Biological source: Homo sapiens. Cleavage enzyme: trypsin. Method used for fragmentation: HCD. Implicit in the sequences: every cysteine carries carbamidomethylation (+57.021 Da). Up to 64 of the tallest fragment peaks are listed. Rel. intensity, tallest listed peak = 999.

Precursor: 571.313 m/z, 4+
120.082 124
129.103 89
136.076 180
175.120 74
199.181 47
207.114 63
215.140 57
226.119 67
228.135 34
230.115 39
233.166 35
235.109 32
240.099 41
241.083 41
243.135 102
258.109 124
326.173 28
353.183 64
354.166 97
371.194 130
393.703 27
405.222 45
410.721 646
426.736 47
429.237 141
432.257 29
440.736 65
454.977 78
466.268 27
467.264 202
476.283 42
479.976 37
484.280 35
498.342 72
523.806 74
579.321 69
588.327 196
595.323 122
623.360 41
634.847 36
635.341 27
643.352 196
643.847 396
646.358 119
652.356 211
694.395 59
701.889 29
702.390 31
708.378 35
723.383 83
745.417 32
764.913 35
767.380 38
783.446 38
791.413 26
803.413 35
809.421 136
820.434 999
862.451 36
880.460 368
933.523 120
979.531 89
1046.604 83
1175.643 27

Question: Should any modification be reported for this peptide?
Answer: Nope.

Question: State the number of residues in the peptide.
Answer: The peptide has 19 residues.

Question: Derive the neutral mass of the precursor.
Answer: Neutral mass = 4 × (m/z − 1.00728) = 2281.223 Da.

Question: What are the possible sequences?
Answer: YAKLFADAVQELLPQYKER - 99%

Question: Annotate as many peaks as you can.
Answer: 175.12: y1 +R, 432.26: y3 +KE, 595.32: y4 +Y, 723.38: y5 +Q, 820.43: y6 +P, 410.72: y6++, 933.52: y7 +L, 467.26: y7++, 1046.60: y8 +L, 523.81: y8++, 1175.64: y9 +E, 588.33: y9++, 652.36: y10++ +Q, 701.89: y11++ +V, 235.11: b2 +YA, 623.36: b5 +KLF, 694.40: b6 +A, 809.42: b7 +D, 880.46: b8 +A, 440.74: b8++, 979.53: b9 +V, 803.41: y6-NH3, 579.32: y9-H2O++, 643.35: y10-H2O++, 643.85: y10-NH3++, 791.41: b7-H2O, 862.45: b8-H2O, 207.11: a2, 215.14: int(EL-CO), 226.12: int(PQ), 228.14: int(VQ), 230.12: int(QE-CO), 240.10: int(QE-H2O), 243.14: int(EL), 258.11: int(QE), 353.18: int(QEL-H2O), 371.19: int(QEL), 484.28: int(QELL), 120.08: Imm-F, 136.08: Imm-Y, 702.39: y11++ isotope

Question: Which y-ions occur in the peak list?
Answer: y1, y3, y4, y5, y6, y7, y8, y9, y10 and y11.

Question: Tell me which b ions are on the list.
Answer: b2, b5, b6, b7, b8 and b9.